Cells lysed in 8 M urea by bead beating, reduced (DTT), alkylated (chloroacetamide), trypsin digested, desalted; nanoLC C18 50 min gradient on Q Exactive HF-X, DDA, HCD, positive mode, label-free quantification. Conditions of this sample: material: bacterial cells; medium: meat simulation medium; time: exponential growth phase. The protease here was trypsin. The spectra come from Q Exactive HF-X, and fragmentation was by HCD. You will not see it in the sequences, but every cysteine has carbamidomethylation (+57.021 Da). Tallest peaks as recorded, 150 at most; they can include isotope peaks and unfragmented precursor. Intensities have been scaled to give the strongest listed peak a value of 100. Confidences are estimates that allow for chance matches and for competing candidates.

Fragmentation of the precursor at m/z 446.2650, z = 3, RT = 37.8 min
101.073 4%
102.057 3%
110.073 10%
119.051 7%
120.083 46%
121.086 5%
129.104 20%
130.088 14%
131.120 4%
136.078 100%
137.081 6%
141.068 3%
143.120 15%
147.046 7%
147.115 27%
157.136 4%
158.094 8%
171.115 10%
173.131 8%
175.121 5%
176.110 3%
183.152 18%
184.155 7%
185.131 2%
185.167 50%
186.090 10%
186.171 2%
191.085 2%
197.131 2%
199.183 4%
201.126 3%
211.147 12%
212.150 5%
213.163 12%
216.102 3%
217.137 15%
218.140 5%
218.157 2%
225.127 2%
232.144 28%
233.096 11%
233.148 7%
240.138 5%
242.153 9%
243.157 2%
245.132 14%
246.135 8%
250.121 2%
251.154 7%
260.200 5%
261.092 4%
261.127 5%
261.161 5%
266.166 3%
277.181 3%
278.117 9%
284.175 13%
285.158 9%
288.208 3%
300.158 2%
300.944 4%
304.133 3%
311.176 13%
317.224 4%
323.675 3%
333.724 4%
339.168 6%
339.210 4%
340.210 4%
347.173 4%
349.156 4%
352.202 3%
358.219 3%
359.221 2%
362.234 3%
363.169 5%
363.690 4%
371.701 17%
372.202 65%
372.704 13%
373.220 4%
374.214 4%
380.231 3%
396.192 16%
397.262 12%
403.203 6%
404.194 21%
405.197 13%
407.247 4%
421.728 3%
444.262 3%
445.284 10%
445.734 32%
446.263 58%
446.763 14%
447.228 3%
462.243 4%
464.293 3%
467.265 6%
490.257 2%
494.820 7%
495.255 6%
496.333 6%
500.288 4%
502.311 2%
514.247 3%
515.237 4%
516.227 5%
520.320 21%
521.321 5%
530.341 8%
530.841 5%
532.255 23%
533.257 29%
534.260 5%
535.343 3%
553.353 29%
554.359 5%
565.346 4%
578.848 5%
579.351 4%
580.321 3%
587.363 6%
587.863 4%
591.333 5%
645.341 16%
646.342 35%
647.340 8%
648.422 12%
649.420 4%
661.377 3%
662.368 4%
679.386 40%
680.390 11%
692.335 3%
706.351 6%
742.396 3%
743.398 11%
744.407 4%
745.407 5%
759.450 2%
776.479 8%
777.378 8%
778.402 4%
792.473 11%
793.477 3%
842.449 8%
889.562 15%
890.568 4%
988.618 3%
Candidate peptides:
- YNAVLQKPYIK, almost certain
PTMs: none
Molecular formula: C64H101N15O16
Monoisotopic mass: 1335.7551 Da
Error: +13.5 ppm
Precursor neutral mass: 1335.773 Da
Order not shown by the fragments: P8-Y9
Peak labels:
imm(Q)	101.073
y1-H2O	129.104
y1-NH3	130.088
imm(Y)	136.078
imm(Y) 13C	137.081
y1	147.115
a2	250.121
y2	260.200
b2-NH3	261.092
b2	278.117
int NAV	285.158
b3	349.156
int PYI	374.214
y6-NH3++	380.231
precursor+++	446.263
y8++	494.820
y4-H2O	502.311
y4	520.320
y4 13C	521.321
y9++	530.341
y9++ 13C	530.841
y10-NH3++	578.848
y10-NH3++ 13C	579.351
y10++	587.363
y10++ 13C	587.863
y5	648.422
y5 13C	649.420
y6-NH3	759.450
y6	776.479
y7	889.562
y7 13C	890.568